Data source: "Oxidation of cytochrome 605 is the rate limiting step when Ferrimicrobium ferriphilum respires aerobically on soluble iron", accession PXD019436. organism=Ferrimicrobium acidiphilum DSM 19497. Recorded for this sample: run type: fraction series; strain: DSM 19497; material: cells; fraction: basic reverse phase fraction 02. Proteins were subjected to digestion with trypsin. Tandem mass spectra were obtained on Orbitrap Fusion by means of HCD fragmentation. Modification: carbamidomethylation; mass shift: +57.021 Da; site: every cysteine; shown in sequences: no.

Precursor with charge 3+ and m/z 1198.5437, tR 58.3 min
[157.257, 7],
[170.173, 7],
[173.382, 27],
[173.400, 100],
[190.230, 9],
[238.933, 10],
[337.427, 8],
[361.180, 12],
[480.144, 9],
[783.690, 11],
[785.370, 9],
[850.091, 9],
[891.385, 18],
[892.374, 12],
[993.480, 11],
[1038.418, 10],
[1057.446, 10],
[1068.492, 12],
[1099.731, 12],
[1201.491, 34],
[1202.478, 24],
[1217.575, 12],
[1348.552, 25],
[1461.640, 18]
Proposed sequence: ASFNAADEGLAGIQQLAGDATMLFYM[+15.9949]SDEAQEGR (prob. 60%)
Matched peaks: y3 (361.180) | y8 (891.385) | y9 (1038.418) | y10 (1201.491) | y11 (1348.552) | y12 (1461.640) | b13 (1217.575)